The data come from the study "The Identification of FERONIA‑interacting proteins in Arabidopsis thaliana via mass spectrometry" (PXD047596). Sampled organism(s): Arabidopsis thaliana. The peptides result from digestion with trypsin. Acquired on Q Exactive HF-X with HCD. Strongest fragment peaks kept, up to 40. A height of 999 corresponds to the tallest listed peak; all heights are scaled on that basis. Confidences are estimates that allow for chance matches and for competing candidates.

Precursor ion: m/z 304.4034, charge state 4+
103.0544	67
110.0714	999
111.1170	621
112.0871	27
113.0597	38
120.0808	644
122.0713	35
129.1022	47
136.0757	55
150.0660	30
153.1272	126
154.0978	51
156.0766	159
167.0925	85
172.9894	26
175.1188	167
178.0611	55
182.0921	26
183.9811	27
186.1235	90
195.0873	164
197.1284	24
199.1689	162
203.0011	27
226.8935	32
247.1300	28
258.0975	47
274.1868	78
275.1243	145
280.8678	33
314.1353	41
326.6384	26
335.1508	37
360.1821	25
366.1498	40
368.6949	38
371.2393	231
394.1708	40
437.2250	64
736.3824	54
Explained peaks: 175.12 = y1 +R, 274.19 = y2 +V, 371.24 = y3 +P, 186.12 = y3++, 736.38 = y7, 368.69 = y7++, 437.23 = y8++ +H, 360.18 = y7-NH3++, 167.09 = int GH-CO, 195.09 = int GH, 197.13 = int PV, 247.13 = int HH-CO, 275.12 = int HH, 366.15 = int HGGN, 110.07 = immonium H, 112.09 = immonium R-NH3, 120.08 = immonium F
Proposed peptide: FGHHGGNHPVR
Reliability: very high, 99%
Modifications: none; Mass error: -0.7 ppm; Intensity explained: 62%; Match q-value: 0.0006; Residues the ladder does not order: F1-H3, G5-H8